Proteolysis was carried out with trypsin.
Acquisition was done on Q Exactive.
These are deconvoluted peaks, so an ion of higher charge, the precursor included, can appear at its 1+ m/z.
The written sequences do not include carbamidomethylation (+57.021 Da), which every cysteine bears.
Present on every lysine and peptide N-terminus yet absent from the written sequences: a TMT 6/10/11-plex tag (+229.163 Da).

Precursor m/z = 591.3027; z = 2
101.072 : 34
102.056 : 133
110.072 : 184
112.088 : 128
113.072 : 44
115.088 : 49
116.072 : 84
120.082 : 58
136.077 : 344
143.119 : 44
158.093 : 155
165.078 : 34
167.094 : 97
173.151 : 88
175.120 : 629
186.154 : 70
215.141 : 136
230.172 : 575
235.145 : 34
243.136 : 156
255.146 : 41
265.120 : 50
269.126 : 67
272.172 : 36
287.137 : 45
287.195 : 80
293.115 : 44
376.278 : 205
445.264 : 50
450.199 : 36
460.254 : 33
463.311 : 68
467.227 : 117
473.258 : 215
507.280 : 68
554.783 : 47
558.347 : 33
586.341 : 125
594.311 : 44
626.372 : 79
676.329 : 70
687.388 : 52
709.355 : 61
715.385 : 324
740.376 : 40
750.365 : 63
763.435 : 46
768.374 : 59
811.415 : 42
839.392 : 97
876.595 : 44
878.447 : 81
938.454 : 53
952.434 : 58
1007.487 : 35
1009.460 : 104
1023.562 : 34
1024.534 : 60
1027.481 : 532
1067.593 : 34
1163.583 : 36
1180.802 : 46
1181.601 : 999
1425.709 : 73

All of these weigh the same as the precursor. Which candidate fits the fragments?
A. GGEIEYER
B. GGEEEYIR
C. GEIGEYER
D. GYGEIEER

The answer is A.

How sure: very strong
Fragment ions: 1181.60 [precursor], 175.12 [y1], 230.17 [cleaved tag], 136.08 [Imm-Y], 715.39 [b5], 473.26 [b3], 158.09 [y1-NH3], 102.06 [Imm-E], 112.09 [Imm-R-NH3], 586.34 [b4], 467.23 [y3], 878.45 [b6], 287.20 [b1], 709.36 [y5], 687.39 [a5], 445.26 [a3], 287.14 [y2-NH3], 450.20 [y3-NH3], 1007.49 [b7], 558.35 [a4]